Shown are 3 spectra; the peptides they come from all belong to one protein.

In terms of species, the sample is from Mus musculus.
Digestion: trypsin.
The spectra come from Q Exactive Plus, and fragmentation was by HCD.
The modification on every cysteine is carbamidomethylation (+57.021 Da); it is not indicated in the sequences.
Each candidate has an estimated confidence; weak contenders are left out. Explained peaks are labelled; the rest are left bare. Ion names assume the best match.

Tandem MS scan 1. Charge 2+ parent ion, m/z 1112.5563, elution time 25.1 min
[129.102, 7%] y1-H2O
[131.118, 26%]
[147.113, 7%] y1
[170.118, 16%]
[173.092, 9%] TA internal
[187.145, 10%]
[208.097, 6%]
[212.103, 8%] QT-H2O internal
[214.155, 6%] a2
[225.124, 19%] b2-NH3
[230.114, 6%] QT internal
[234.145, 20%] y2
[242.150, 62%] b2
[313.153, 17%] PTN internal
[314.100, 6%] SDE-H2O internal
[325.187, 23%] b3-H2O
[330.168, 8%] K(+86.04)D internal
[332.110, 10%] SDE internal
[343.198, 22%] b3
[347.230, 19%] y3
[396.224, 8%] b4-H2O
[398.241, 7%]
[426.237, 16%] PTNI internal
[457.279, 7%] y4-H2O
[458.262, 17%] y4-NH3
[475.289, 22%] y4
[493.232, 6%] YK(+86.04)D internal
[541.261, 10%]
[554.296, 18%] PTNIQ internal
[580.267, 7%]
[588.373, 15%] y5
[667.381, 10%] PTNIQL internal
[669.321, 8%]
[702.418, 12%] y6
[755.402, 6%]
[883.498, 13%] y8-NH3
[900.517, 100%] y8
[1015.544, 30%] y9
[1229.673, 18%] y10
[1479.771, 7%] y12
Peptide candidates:
1. LQTASDESYK(+86.04)DPTNIQLSK [90%]

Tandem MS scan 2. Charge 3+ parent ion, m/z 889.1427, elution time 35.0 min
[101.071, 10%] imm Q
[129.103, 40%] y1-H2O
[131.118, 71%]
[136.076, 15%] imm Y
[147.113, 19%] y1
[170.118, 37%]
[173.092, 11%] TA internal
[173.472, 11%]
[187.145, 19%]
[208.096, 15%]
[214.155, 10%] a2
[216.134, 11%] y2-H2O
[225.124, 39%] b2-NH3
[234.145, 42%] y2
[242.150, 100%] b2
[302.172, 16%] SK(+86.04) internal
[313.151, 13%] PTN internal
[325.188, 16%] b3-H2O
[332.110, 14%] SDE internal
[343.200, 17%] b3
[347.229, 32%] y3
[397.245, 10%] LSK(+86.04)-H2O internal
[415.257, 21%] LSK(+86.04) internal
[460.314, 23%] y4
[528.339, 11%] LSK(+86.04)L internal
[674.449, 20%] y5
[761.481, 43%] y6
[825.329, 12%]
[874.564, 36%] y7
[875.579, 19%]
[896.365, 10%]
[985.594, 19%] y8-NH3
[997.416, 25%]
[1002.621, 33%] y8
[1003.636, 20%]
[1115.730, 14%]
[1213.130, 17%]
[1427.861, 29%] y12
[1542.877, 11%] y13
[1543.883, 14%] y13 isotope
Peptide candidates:
1. LQTASDESYKDPTNIQLSK(+86.04)LLSK [90%]

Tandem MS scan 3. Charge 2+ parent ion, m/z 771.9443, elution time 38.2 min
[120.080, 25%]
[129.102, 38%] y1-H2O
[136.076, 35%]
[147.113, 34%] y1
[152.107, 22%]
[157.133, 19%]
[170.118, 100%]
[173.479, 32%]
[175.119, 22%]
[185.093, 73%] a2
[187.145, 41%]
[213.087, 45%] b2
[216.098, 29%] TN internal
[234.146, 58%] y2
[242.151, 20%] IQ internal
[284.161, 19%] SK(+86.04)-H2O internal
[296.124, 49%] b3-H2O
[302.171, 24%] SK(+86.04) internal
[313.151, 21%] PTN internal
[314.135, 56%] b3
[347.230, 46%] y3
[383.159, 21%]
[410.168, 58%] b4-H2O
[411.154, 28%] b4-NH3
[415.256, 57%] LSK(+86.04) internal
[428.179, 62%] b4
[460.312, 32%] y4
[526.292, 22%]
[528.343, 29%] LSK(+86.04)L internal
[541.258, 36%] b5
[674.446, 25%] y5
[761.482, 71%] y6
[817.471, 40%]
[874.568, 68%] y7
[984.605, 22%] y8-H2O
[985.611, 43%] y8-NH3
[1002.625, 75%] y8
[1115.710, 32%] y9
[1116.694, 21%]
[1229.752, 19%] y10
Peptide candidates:
1. DPTNIQLSK(+86.04)LLSK [90%]

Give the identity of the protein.
Spectrin alpha chain, non-erythrocytic 1 (Sptan1, A3KGU9).